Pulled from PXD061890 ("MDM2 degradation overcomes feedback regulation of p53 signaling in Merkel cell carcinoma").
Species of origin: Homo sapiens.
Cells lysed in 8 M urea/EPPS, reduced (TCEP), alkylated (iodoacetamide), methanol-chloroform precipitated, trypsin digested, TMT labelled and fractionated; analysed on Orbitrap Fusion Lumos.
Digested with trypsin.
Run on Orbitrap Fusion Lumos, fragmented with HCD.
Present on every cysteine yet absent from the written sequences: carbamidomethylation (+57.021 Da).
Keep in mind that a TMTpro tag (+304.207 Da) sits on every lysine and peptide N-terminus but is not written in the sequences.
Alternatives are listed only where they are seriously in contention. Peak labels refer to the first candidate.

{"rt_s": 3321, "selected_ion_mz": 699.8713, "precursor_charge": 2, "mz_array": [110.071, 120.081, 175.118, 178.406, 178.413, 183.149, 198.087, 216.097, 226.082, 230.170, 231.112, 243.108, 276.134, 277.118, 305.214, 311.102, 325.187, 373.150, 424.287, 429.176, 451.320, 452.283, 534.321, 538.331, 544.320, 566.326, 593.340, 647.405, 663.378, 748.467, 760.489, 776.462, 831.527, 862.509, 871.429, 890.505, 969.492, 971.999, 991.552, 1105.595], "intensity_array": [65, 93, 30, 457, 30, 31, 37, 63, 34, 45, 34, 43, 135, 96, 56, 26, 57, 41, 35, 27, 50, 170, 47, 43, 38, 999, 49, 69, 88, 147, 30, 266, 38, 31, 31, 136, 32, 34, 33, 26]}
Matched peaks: imm. F 120.081, internal NT-H2O 198.087, internal NT 216.097, internal NQ 243.108, y2-H2O 276.134, y2-NH3 277.118, whole tag 305.214, internal NPL 325.187, a1 424.287, b1 452.283, a2 538.331, b2 566.326, b3 663.378, a4 748.467, b4 776.462, a5 862.509, b5 890.505, b6 991.552, b7 1105.595
Likeliest peptide: FNPLNTNQF
Probability correct: 99%
Molecular formula: C58[13C]7H96N14[15N]2O18
Calculated mass: 1397.7264 Da
Error: +1.2 ppm
Intensity explained: 67%
Cleavages seen: 7 of 8
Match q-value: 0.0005
Residues whose order the peaks leave open: Q8-F9